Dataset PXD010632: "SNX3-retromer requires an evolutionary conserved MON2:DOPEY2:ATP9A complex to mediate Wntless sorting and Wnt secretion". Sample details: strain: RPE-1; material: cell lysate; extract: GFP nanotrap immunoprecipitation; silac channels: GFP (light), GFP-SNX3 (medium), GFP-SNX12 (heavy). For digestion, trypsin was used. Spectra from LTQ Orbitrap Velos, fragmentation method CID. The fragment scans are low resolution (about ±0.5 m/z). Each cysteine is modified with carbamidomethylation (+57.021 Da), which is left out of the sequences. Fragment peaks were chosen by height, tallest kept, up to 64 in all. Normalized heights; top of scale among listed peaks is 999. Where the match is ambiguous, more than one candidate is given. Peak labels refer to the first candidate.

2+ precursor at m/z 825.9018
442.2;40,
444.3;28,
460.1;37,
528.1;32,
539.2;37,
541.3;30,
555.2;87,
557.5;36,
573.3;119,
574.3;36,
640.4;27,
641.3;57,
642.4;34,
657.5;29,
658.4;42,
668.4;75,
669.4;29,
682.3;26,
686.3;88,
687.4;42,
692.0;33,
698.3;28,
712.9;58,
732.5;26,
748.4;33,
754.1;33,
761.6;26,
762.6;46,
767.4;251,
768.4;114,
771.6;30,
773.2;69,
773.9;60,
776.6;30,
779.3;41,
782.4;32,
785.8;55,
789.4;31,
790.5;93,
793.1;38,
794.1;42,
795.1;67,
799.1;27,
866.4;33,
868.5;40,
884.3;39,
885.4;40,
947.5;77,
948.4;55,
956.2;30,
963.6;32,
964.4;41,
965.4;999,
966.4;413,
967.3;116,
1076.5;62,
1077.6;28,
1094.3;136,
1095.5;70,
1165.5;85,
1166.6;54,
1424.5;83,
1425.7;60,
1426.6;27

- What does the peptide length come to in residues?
  It contains 15 residues.

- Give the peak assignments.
  y4 (541.3); y6 (767.4); y7 (868.5); y8 (965.4); y9 (1094.3); y10 (1165.5); y13 (1424.5); b7 (686.3); b9 (884.3); y8-18 (947.5); y9-18 (1076.5); b6-18 (539.2); b7-18 (668.4); b9-18 (866.4); b7+i (687.4); y6+i (768.4); y8+i (966.4); y9-18+i (1077.6); y9+i (1095.5); y10+i (1166.6); y13+i (1425.7)

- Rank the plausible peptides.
  LISGDAEPTPEQEEK[Label:13C(6)15N(2)]
Probability: 0.99
Next best: nothing close

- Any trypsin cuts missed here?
  Count: 0.

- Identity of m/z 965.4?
  m/z 965.4 corresponds to y8, i.e. the last 8 residues (PTPEQEEK), charge 1+.

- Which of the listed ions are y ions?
  y4, y6, y7, y8, y9, y10 and y13.

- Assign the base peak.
  You are looking at y8 at m/z 965.4, which corresponds to the last 8 residues (PTPEQEEK), charge 1+.